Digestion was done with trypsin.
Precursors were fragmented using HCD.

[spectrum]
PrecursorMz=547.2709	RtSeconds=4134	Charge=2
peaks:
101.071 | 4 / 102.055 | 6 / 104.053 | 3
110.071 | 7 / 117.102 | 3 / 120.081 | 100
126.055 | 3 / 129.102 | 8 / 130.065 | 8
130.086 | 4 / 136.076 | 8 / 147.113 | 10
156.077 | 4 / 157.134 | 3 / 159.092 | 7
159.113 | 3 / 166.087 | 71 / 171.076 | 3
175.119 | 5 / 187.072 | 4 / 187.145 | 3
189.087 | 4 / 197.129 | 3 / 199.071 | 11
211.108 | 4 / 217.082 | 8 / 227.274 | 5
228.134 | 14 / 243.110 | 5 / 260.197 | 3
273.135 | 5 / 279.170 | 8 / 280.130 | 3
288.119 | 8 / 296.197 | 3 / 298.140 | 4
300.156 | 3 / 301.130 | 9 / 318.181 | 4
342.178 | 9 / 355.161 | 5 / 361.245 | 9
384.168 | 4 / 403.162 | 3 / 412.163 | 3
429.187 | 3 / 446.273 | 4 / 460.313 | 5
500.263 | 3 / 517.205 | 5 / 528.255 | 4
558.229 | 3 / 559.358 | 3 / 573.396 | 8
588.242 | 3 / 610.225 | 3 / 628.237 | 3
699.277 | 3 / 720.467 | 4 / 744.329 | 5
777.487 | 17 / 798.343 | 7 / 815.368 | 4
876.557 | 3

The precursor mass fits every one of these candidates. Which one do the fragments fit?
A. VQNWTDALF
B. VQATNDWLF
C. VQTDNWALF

Chosen: A (VQNWTDALF). b and y ions matched in the spectrum: 7 for A, 4 for B and 5 for C.

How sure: very strong
Peak annotations: 166.087 y_1, 279.170 y_2, 228.134 b_2, 342.178 b_3, 528.255 b_4, 744.329 b_6, 815.368 b_7, 211.108 b_2-NH3, 798.343 b_7-NH3, 500.263 a_4, 187.072 int. DA, 189.087 int. TD-CO, 199.071 int. TD-H2O, 217.082 int. TD, 243.110 int. QN, 273.135 int. NW-CO, 288.119 int. TDA, 300.156 int. DAL, 301.130 int. NW, 403.162 int. WTD, 429.187 int. QNW, 517.205 int. NWTD, 101.071 immonium Q, 120.081 immonium F, 159.092 immonium W